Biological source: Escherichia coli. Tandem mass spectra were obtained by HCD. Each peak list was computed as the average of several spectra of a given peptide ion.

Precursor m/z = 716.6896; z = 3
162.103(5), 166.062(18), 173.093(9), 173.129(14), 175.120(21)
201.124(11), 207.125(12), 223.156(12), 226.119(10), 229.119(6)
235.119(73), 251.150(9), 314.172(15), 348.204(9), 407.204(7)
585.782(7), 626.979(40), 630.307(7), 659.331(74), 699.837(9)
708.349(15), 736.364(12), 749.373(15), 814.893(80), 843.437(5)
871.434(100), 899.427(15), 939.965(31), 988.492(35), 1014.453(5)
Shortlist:
  TAPHIMVVERDYPATYER (99%)
Calculated monoisotopic mass: 2147.0470 Da; Bonds covered: 11 of 17; Stretches of unproven order: T1-A2, V8-E9, P13-E17
Fragment annotation: b2 (173.09), y1 (175.12), internal-VE-CO (201.12), internal-PH-CO (207.13), internal-HI-CO (223.16), internal-VE (229.12), internal-PH (235.12), internal-HI (251.15), internal-PHI (348.20), b4 (407.20), y9^2 (585.78), y15^3 (626.98), y16^3 (659.33), y11^2 (699.84), y6 (736.36), y12^2 (749.37), y13^2 (814.89), y14^2 (871.43), y7 (899.43), y15^2 (939.97), y16^2 (988.49), y8 (1014.45)